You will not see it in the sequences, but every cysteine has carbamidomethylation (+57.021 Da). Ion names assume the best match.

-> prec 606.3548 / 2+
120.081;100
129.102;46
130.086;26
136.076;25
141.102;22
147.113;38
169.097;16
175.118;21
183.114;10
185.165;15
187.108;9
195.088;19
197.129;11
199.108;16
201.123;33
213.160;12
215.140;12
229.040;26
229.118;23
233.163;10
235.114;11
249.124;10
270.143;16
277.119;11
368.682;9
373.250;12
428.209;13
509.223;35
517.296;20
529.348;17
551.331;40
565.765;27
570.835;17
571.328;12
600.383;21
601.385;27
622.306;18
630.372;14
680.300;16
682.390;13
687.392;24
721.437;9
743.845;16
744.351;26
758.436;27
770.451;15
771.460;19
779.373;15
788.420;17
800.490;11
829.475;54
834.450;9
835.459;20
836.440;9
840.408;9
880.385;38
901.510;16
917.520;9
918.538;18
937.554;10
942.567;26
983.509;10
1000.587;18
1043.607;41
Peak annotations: 829.475 is y7, 129.102 is y1-H2O, 1043.607 is y9, 147.113 is y1, 758.436 is y6, 130.086 is y1-NH3, 942.567 is y8, 141.102 is a2, 517.296 is y4, 918.538 is b9-H2O, 570.835 is y10++, 270.143 is b3, 169.097 is b2, 630.372 is y5
Likeliest peptide: APTIAQLLQEK - 99%
Formula: C54H94N14O17 | Precursor error: +2.4 ppm | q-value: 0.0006 | Protein match: Chromodomain-helicase-DNA-binding protein 6 (CHD6, Q8TD26) | Location: 2073-2083 | Taxon: Homo sapiens | Precursor neutral mass: 1210.695 Da | Order not fixed by the main ion series: L8-E10

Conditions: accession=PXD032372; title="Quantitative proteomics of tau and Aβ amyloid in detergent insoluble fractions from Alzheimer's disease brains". The sample material stems from Homo sapiens. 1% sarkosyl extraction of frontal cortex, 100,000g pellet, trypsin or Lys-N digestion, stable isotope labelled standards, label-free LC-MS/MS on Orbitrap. Sample conditions: material: frontal cortex; clinical group: Alzheimer's disease. Protease for the digest: trypsin. Peptides were fragmented with HCD and the spectra were recorded on Orbitrap Eclipse.